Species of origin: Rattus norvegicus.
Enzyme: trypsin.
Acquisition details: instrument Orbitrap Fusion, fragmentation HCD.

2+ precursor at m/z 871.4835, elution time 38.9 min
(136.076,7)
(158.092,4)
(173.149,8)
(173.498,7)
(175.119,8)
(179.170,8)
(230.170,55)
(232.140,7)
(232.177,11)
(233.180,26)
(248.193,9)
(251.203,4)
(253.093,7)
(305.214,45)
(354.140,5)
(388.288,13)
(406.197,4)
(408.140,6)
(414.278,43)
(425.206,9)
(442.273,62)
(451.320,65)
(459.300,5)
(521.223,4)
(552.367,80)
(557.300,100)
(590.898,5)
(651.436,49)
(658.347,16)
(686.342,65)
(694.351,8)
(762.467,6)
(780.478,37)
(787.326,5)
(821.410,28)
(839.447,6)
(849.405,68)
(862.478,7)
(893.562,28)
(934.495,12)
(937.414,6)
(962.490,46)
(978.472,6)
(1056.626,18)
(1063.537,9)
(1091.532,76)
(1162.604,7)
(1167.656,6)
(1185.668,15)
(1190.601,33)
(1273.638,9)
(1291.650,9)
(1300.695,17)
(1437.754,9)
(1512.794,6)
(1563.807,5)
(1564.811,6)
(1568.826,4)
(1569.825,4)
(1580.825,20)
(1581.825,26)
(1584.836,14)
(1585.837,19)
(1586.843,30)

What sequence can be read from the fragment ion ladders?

The neutral mass of the precursor (m/z 871.4835, 2+) is 1740.952 Da.

y series, read from the C-terminus, beginning at water plus a proton (19.018):
y1 451.320: +432.302 = K(+304.21)
y2 552.367: +101.047 = T
y3 651.436: +99.069 = V
y4 780.478: +129.042 = E
y5 893.562: +113.084 = L/I
y6 1056.626: +163.064 = Y
y7 1185.668: +129.042 = E
y8 1300.695: +115.027 = D
Intact peptide (MH+) less the final y ion: 441.26 = H with the terminal +304.21

Series: b; read from: N-terminus; start: a proton (1.007):
b1 442.273: +441.266 = H with the terminal +304.21
b2 557.300: +115.027 = D
b3 686.342: +129.042 = E
b4 849.405: +163.063 = Y
b5 962.490: +113.085 = L/I
b6 1091.532: +129.042 = E
b7 1190.601: +99.069 = V
b8 1291.650: +101.049 = T
End of the b ladder to MH+ - H2O: 432.30 = K(+304.21)

Assigned peptide (+304.21)-HDEYLEVTK(+304.21), theoretical mass 1740.954 Da. The ladders do not distinguish L from I.

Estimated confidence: high, 99%
Interpreted peaks: 136.076: immonium Y, 305.214: intact tag, 406.197: int(EYL), 408.140: int(DEY), 414.278: a1, 425.206: b4++, 442.273: b1, 451.320: y1, 521.223: int(DEYL), 552.367: y2, 557.300: b2, 651.436: y3, 658.347: a3, 686.342: b3, 762.467: y4-H2O, 780.478: y4, 821.410: a4, 849.405: b4, 862.478: precursor-H2O++, 893.562: y5, 934.495: a5, 962.490: b5, 1056.626: y6, 1063.537: a6, 1091.532: b6, 1162.604: a7, 1167.656: y7-H2O, 1185.668: y7, 1190.601: b7, 1273.638: b8-H2O, 1291.650: b8, 1300.695: y8